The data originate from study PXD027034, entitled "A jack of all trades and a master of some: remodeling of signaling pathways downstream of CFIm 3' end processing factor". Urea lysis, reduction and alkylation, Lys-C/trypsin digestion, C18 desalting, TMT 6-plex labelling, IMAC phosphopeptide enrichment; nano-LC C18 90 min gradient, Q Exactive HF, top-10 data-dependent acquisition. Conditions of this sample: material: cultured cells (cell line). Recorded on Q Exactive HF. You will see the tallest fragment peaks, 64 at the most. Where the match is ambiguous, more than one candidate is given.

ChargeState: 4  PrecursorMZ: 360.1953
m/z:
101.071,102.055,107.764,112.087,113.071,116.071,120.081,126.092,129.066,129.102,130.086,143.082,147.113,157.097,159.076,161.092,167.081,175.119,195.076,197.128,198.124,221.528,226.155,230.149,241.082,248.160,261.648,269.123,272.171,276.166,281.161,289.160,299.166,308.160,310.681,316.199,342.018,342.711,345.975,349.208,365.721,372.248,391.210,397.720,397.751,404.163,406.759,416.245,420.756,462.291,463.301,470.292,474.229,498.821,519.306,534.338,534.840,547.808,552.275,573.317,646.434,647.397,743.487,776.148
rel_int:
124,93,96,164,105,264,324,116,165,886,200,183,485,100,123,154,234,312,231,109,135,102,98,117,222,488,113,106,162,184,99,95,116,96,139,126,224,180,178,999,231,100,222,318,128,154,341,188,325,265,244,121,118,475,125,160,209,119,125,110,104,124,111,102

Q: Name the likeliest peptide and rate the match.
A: AGGSAALS[Phospho]PSKKRK
Certainty: 0.98

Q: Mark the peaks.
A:
129.102: y1-H2O
147.113: y1
498.821: y9-H3PO4++
406.759: y7-H3PO4++
463.301: y8-H3PO4++
534.840: y10-H3PO4++ 13C
130.086: y1-NH3
129.066: b2
112.087: imm. R-NH3
534.338: y10-H3PO4++
101.071: a2
547.808: y9++
743.487: y6
646.434: y5
372.248: y6++

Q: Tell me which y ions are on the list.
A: y1, y5, y6 and y9.

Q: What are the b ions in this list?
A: b2.

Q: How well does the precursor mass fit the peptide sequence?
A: Theoretical m/z = 360.1948, thus error = +1.4 ppm.